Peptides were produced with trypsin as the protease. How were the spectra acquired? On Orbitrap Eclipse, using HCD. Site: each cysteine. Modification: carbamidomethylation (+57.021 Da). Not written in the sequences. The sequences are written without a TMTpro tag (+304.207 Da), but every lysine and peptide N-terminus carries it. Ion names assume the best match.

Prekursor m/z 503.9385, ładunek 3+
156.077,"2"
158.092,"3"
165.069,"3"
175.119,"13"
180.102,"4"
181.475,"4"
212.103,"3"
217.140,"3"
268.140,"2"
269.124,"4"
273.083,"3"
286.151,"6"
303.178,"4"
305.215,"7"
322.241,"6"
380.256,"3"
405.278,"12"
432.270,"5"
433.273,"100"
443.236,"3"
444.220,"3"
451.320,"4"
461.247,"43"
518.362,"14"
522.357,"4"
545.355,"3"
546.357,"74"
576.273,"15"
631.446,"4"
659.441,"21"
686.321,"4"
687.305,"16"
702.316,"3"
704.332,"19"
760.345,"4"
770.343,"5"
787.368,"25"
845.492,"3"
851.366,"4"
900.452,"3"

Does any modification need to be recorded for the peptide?
Yes. Present: oxidation on M4.

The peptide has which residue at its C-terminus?
R, that is, arginine.

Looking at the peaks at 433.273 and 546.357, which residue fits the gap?
Measured gap 113.084 versus residue mass 113.084: a match to leucine or isoleucine (L/I).

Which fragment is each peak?
| m/z | ion |
|---|---|
| 158.09 | y1-NH3 |
| 175.12 | y1 |
| 286.15 | y2-NH3 |
| 303.18 | y2 |
| 305.22 | whole tag |
| 405.28 | a1 |
| 433.27 | b1 |
| 443.24 | y4-H2O |
| 444.22 | y4-NH3 |
| 461.25 | y4 |
| 518.36 | a2 |
| 546.36 | b2 |
| 576.27 | y5 |
| 631.45 | a3 |
| 659.44 | b3 |
| 686.32 | y6-H2O |
| 687.31 | y6-NH3 |
| 704.33 | y6 |
| 787.37 | y7-CH4SO |
| 851.37 | y7 |
| 900.45 | y8-CH4SO |

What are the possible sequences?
{"QLLM[Oxidation]QDGTQR": 0.99}

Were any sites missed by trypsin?
Missed cleavages: none.

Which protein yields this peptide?
Mitochondrial glutamate carrier 2 (Slc25a18, Q9DB41, Mus musculus), residues 96 to 105.

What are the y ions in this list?
y1, y2, y4, y5, y6 and y7.